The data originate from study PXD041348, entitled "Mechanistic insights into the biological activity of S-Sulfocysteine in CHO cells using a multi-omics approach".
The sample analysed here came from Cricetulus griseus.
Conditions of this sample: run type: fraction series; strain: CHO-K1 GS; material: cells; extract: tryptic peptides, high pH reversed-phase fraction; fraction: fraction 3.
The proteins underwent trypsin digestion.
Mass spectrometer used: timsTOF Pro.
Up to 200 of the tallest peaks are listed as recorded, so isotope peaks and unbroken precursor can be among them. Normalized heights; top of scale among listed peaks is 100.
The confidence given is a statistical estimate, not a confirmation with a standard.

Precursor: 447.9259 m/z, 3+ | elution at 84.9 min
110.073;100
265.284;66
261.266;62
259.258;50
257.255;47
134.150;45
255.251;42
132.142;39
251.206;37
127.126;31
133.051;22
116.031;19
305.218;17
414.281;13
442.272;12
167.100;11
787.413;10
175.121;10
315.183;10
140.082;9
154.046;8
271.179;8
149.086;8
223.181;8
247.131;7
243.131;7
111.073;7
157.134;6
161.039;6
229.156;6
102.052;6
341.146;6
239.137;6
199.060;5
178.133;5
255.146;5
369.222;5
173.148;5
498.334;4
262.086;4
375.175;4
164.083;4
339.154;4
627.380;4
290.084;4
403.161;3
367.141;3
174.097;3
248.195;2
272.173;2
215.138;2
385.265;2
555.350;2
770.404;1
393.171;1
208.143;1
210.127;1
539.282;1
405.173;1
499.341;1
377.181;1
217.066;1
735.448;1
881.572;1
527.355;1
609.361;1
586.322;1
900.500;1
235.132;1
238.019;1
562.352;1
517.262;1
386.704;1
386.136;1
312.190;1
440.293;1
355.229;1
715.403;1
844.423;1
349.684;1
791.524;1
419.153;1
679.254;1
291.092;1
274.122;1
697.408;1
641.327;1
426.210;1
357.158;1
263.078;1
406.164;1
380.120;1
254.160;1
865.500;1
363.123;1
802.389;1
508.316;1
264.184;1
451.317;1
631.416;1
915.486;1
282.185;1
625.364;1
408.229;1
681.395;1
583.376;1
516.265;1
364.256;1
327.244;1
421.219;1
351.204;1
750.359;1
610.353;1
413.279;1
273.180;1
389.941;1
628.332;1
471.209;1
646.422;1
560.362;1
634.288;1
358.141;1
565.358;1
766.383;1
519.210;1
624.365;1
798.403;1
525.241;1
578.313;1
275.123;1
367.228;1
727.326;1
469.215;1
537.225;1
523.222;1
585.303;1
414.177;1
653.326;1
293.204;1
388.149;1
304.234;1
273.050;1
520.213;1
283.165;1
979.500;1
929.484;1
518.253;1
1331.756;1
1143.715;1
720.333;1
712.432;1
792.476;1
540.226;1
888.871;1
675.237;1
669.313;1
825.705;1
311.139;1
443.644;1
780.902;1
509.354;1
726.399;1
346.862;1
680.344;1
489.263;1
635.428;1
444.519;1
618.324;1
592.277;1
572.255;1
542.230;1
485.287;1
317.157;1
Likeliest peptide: (tmtpro)-HLC(cam)ELLPR [fair]
Ions assigned:
110.07	immonium H
127.13	tag reporter
132.14	tag reporter
134.15	tag reporter
175.12	y1
254.16	y2-H2O
255.15	y2-NH3
272.17	y2
403.16	internal-LC(cam)E
414.28	a1
442.27	b1
498.33	y4
499.34	y4 isotope
527.36	a2
555.35	b2
609.36	y5-H2O
610.35	y5-NH3
627.38	y5
787.41	y6
844.42	b4
900.50	y7